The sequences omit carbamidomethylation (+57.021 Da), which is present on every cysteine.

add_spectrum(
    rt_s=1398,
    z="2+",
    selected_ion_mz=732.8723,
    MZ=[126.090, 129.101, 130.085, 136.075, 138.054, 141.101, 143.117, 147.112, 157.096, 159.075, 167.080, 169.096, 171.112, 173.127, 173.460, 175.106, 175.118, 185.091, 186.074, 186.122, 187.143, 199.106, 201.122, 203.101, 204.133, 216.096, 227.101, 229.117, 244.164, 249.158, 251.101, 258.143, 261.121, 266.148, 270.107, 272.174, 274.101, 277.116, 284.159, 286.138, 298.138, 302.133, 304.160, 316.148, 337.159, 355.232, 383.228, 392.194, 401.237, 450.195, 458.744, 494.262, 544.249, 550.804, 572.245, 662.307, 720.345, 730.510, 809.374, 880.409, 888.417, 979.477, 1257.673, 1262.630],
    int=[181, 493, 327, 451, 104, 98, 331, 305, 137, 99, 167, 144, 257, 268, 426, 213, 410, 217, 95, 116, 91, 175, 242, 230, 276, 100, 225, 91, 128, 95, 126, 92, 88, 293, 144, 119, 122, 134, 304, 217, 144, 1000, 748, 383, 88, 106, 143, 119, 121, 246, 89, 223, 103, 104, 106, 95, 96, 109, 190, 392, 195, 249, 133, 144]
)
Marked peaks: 175.12 [y1], 304.16 [y2], 662.31 [y5], 809.37 [y6], 880.41 [y7], 979.48 [y8], 1262.63 [y11], 203.10 [b2], 185.09 [b2-H2O], 175.11 [a2], 266.15 [int PSV-H2O], 284.16 [int PSV], 286.14 [int TPS], 383.23 [int PSVV]
Call: TTPSVVAFKDDER (confidence 99%)
Cleavages seen: 7 of 12
Residues the ladder does not order: P3-V5, K9-D11

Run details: Sample details: organism: mouse gut microbiome with Escherichia coli spike-in; material: feces peptides spiked with E. coli peptides; treatment: 13C-labeled E. coli peptide spike-in; dose: 50 atom% 13C. Digestion: trypsin. Mass spectrometer Orbitrap Fusion, fragmentation HCD.